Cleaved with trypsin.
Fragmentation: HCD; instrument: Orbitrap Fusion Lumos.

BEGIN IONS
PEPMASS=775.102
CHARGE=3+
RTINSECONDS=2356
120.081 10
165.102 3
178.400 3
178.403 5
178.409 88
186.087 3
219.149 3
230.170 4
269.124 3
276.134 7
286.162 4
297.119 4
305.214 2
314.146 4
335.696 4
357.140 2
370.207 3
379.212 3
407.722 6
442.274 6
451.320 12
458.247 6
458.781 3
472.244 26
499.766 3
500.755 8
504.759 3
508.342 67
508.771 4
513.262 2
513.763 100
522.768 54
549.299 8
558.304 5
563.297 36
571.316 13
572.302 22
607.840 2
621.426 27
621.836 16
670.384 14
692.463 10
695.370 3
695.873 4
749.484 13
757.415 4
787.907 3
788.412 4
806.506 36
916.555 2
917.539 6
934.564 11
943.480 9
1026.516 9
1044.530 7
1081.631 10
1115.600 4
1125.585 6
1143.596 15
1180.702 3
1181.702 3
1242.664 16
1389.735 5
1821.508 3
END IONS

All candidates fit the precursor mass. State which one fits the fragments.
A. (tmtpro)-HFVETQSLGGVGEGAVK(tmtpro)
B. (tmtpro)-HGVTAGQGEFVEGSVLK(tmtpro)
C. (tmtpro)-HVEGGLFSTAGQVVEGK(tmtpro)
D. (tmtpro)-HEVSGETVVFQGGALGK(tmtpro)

D.

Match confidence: 0.99
Assignments: b_7-H2O++ 513.763, y_2 508.342, b_7++ 522.768, y_6 806.506, b_8-H2O++ 563.297, y_3 621.426, b_6++ 472.244, b_8++ 572.302, b_9 1242.664, b_9++ 621.836, b_8 1143.596, b_3 670.384, y_5 749.484, b_2 571.316, y_1 451.320, y_7 934.564, y_8 1081.631, y_4 692.463, imm(F) 120.081, b_6 943.480, b_7-H2O 1026.516, b_7 1044.530, int(FQ) 276.134, b_5++ 407.722, b_8-H2O 1125.585, y_7-NH3 917.539, b_1 442.274, b_10 1389.735, b_12++ isotope 788.412, a_8 1115.600, b_4 757.415, b_10++ isotope 695.873, b_3++ 335.696, b_2++ 286.162, int(QGGA) 314.146, b_4-H2O++ 370.207, b_4++ 379.212, b_10++ 695.370, int(QG) 186.087, y_9 isotope 1181.702, y_9 1180.702, b_12++ 787.907, tag ion 305.214